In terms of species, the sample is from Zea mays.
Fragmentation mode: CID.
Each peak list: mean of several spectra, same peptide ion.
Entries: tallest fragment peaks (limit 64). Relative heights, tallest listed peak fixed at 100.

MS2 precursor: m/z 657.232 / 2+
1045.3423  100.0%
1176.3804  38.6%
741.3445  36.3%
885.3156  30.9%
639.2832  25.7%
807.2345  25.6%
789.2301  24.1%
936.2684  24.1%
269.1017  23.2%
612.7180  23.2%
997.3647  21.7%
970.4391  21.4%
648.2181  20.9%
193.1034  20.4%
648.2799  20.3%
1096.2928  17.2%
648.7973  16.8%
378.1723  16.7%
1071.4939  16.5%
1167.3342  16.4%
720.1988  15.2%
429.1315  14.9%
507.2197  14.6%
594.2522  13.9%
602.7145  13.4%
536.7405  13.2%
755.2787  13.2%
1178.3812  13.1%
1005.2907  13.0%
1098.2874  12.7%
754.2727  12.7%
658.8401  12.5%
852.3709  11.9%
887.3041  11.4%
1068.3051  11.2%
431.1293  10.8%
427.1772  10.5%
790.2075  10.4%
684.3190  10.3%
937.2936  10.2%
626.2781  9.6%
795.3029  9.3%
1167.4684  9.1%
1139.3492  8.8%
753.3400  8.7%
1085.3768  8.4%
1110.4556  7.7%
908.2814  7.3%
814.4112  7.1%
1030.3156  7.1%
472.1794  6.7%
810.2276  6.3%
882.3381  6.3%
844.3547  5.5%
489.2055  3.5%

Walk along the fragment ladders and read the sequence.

The neutral mass calculated from the precursor m/z 657.232 and charge 2+ is 1312.449 Da.

Take water plus a proton (19.018) as the start and read the y series from the C-terminus:
y? 378.1723: +359.1545 = residues left unassigned
y? 507.2197: +129.0474 = E
y? 594.2522: +87.0325 = S
y? 754.2727: +160.0205 = tentatively C + G, order unknown
y? 885.3156: +131.0429 = M
y? 1045.3423: +160.0267 = tentatively C + G, order unknown
y? 1176.3804: +131.0381 = M
MH+ exceeds the last y ion by 137.08, corresponding to H

b ladder from the N-terminus, baseline proton = 1.007:
b2 269.1017: +268.0944 = tentatively H + M, order unknown
b? 429.1315: +160.0298 = tentatively C + G, order unknown
b? 720.1988: +291.0673 = residues left unassigned
b? 807.2345: +87.0357 = S
b? 936.2684: +129.0339 = E
b? 1096.2928: +160.0244 = tentatively C + G, order unknown
b? 1167.3342: +71.0414 = A
The last b ion falls 128.11 short of MH+ minus water, which corresponds to K

So far the sequence reads HM(160.0298 Da)M(160.0205 Da)SE(160.0244 Da)AK, with masses in place of the unread parts.

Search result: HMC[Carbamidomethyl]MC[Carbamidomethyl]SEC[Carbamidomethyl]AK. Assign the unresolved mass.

160.0298 Da is C[Carbamidomethyl], whose residues add up to 160.031.
160.0205 Da is C[Carbamidomethyl], whose residues add up to 160.031.
160.0244 Da is C[Carbamidomethyl], whose residues add up to 160.031.
Peptide mass: 1312.449 Da (calculated).

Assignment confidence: 0.99
Interpreted peaks:
ion	m/z
y8	1045.34
y9	1176.38
y7	885.32
b6	807.23
b6-H2O	789.23
b7	936.27
b2	269.10
parent-H2O 2+	648.22
b8	1096.29
y3	378.17
b9	1167.33
b5	720.20
b3	429.13
y4	507.22
y5	594.25
y6	754.27
a8	1068.31
a9	1139.35
a7	908.28
y4-H2O	489.21